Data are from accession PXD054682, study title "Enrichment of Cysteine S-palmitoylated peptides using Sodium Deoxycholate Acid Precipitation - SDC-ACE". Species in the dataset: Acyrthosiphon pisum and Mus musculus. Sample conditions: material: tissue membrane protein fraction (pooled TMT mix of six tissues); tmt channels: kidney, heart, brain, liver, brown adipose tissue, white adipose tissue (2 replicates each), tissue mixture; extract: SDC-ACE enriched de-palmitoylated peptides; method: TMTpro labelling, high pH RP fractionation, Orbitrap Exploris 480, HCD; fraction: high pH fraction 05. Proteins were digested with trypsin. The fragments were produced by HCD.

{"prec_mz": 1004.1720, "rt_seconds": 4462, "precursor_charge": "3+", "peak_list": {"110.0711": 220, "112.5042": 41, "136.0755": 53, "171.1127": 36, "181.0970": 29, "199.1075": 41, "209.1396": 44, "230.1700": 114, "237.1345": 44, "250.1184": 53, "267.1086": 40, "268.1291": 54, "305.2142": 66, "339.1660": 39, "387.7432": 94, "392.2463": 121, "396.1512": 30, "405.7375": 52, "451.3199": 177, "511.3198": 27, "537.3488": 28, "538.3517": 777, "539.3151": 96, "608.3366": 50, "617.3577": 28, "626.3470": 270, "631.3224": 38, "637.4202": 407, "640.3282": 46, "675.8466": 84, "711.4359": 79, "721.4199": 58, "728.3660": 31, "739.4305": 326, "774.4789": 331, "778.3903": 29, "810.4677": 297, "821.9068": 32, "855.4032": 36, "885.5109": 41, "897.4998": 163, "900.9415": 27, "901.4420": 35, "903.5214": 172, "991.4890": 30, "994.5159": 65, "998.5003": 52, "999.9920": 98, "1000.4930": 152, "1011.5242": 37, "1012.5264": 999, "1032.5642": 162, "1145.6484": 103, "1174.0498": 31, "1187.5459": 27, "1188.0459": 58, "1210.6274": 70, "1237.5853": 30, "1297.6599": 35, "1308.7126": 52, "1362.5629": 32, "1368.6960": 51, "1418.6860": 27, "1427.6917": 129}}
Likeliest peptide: [TMTpro]-SFSIASDPTSASSC[Carbamidomethyl]YLEEHVSK[TMTpro]
How sure: 99%
Alternatives: n/a
Mods: a TMTpro tag on the N-terminus, carbamidomethylation on C14 and a TMTpro tag on K22; Matched intensity: 86%; Bonds covered: 19 of 21; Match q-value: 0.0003; Precursor neutral mass: 3009.494 Da; Order not fixed by the main ion series: P8-T9, S13-C14
Peak annotations:
451.32,y1
538.35,y2
637.42,y3
774.48,y4
387.74,y4(2+)
903.52,y5
1032.56,y6
1145.65,y7
1308.71,y8
778.39,y10(2+)
821.91,y11(2+)
900.94,y13(2+)
999.99,y15(2+)
392.25,b1
539.32,b2
626.35,b3
739.43,b4
810.47,b5
897.50,b6
1012.53,b7
1210.63,b9
1297.66,b10
1368.70,b11
1187.55,b19(2+)
885.51,y5-H2O
608.34,b3-H2O
721.42,b4-H2O
994.52,b7-H2O
511.32,a2
711.44,a4
998.50,prec-NH3(3+)
171.11,internal-PT-CO
181.10,internal-PT-H2O
199.11,internal-PT
209.14,internal-HV-CO
237.13,internal-HV
267.11,internal-EH
396.15,internal-EEH
110.07,H immonium
136.08,Y immonium
305.21,whole tag
901.44,y13(2+)+i
1000.49,y15(2+)+i
1188.05,b19(2+)+i